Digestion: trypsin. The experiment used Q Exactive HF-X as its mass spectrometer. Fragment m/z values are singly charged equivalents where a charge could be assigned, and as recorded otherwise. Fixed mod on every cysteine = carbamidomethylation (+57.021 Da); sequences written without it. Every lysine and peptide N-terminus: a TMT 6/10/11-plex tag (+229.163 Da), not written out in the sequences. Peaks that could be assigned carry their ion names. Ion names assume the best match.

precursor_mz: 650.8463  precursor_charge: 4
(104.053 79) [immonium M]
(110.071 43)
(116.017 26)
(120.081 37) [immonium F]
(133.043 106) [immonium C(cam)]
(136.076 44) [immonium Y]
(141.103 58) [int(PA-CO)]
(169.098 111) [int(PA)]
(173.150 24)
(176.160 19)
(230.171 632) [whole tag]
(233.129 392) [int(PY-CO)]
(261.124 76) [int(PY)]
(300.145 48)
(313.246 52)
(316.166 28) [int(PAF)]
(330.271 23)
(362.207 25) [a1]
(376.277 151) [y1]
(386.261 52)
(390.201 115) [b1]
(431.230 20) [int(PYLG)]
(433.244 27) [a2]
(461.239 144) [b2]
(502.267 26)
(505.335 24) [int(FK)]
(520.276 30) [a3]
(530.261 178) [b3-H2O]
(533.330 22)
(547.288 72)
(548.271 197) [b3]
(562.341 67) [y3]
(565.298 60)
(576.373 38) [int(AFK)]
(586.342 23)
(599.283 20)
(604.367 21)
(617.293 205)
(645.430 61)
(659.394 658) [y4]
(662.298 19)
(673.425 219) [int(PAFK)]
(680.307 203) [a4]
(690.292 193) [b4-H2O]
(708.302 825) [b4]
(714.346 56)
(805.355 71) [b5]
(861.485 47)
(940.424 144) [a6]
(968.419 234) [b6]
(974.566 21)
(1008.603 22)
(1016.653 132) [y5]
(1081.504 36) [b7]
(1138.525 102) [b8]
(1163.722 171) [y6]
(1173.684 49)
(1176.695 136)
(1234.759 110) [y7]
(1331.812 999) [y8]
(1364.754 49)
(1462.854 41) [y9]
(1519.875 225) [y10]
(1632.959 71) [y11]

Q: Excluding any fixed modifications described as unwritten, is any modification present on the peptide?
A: Nope.

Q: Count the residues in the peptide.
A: Residues: 17.

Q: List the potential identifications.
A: CASCPYLGMPAFKPGEK [99%]

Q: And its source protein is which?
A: Anamorsin (CIAPIN1, Q6FI81), residues 285 to 301.

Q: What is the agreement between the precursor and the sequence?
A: The error is -0.3 ppm relative to the theoretical m/z of 650.8465.

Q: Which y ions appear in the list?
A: y1, y3, y4, y5, y6, y7, y8, y9, y10 and y11.